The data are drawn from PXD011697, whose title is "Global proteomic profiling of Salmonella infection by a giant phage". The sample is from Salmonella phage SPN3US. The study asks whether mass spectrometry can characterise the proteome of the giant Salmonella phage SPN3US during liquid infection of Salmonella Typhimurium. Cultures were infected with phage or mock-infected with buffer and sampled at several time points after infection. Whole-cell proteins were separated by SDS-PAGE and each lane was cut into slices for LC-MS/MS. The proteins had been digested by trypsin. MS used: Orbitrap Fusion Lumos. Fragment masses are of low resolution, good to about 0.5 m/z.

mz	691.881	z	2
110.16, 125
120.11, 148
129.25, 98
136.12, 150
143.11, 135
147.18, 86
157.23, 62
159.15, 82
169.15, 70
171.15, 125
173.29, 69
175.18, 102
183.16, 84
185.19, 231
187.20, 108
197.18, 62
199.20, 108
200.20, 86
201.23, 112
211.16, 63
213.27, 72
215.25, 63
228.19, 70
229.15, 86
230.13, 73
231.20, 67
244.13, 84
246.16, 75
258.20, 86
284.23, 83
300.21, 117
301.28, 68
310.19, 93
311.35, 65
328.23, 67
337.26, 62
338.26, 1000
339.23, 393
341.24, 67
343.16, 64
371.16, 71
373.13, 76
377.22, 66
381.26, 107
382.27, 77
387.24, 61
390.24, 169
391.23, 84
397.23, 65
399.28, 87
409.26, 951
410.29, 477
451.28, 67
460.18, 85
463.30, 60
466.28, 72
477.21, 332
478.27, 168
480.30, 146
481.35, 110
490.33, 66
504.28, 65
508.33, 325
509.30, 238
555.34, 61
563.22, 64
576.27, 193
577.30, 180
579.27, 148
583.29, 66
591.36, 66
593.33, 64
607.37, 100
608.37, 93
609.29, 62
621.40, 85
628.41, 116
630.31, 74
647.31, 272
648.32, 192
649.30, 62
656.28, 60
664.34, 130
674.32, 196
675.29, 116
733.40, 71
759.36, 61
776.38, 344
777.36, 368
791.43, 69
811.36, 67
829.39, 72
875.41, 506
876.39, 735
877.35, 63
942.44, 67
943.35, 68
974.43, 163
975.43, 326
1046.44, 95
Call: [-18.0106]-EILAVVEAVSNEK (75%)
Fragment annotation:
147.18	y1
197.18	a2
310.19	a3
338.26	b3
373.13	y3-NH3
381.26	a4
390.24	y3
409.26	b4
460.18	y4-NH3
477.21	y4
480.30	a5
490.33	b5-H2O
508.33	b5
576.27	y5
607.37	b6
630.31	y6-NH3
647.31	y6
759.36	y7-NH3
776.38	y7
875.41	y8
974.43	y9